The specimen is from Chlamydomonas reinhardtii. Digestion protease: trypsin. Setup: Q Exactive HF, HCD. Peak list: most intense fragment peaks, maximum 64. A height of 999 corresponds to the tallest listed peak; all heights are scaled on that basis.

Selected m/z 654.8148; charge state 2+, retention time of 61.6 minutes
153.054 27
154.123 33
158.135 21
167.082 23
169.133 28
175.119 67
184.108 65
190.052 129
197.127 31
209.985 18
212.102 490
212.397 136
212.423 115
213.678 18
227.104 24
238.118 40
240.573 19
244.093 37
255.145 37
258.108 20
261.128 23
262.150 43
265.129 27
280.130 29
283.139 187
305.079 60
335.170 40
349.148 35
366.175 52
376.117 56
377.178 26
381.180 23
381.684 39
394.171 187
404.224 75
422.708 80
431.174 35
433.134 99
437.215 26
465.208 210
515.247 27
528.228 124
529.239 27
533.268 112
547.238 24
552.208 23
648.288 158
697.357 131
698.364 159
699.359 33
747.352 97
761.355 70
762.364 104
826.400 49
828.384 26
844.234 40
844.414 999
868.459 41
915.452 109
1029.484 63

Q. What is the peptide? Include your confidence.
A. (pyro)-QAPNAPVDEAASR
Conf.: confident
Other candidates: none

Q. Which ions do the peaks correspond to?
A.
169.13 internal PV-CO
175.12 y1+
184.11 internal PN-CO
197.13 internal PV
212.10 internal PN
262.15 y2+
280.13 b3+
283.14 internal APN
366.18 a4+
394.17 b4+
404.22 y4+
422.71 y8++
437.22 a5+
465.21 b5+
515.25 y10++
533.27 y5+
648.29 y6+
747.35 y7+
826.40 y8-H2O+
844.41 y8+
915.45 y9+
1029.48 y10+

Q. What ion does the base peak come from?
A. For m/z 844.414, the assignment is y8+: the last 8 residues (PVDEAASR), charge 1+.

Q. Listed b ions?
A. b3, b4 and b5.